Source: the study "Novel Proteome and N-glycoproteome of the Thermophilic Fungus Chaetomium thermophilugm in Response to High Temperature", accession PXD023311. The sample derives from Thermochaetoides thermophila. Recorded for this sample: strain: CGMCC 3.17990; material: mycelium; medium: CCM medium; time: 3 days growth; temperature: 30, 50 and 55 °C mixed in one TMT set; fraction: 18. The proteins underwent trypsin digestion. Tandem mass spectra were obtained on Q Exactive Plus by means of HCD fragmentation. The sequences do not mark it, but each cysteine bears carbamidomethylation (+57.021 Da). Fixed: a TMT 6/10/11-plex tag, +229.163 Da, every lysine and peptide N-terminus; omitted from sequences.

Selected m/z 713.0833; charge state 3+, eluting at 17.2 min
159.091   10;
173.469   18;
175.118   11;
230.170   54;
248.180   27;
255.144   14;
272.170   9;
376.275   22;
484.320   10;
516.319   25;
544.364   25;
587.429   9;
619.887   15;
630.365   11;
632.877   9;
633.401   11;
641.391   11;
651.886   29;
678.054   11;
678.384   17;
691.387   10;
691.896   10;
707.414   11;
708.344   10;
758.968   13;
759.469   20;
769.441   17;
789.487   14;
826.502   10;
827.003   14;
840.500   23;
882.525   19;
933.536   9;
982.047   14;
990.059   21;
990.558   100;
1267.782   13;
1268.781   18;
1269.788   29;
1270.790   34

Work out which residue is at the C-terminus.
Arginine (R).

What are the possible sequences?
KKELNESYWPR
How sure: very strong, 99%

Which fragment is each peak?
230.170 is cleaved tag, 840.500 is b8^2+, 759.469 is b7^2+ M+1, 255.144 is y2-NH3, 758.968 is b7^2+, 707.414 is precursor-NH3^3+, 175.118 is y1, 159.091 is imm. W, 708.344 is y5, 933.536 is b9^2+, 587.429 is b1, 272.170 is y2

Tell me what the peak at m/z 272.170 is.
m/z 272.170 is identified as y2, representing the last 2 residues (PR), charge 1+.